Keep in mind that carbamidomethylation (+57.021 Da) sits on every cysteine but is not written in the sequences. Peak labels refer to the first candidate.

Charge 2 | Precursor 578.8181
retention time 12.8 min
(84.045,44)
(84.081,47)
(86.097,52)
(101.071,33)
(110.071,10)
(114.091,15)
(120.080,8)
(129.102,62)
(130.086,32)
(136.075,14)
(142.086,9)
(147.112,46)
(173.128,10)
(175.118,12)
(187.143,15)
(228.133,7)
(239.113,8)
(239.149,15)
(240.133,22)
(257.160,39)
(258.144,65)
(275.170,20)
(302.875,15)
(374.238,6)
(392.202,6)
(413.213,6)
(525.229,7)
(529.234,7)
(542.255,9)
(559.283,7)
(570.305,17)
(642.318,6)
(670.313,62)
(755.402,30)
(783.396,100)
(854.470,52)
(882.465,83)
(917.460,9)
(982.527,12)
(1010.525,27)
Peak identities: 147.112 y(1) +K, 275.170 y(2) +Q, 374.238 y(3) +V, 142.086 b(1) +(ac)-V, 413.213 b(3) +DR, 542.255 b(4) +E, 670.313 b(5) +Q, 783.396 b(6) +L, 392.202 b(6)^2+, 882.465 b(7) +V, 1010.525 b(8) +Q, 129.102 y(1)-18, 130.086 y(1)-17, 257.160 y(2)-18, 258.144 y(2)-17, 525.229 b(4)-17, 114.091 a(1), 642.318 a(5), 755.402 a(6), 854.470 a(7), 982.527 a(8), 570.305 precursor-17^2+, 228.133 internal VQ, 529.234 internal DREQ, 84.045 imm(E-18), 84.081 imm(K-17), 86.097 imm(L/I), 101.071 imm(Q)
Plausible peptides:
1. (ac)-VDREQLVQK, 99%
Formula: C49H85N15O17
Calculated monoisotopic mass: 1155.6248 Da
Precursor mass error: -2.7 ppm
Cleavages seen: 7 of 8
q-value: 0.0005
Precursor neutral mass: 1155.622 Da
Stretches of unproven order: D2-R3

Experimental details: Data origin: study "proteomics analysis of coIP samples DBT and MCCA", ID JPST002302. Sample from Mus musculus. The sample: genotype: wild type; treatment: anti-MCCA antibody pull-down. Cleavage enzyme: trypsin. For these measurements the instrument was Q Exactive and fragmentation was done by HCD.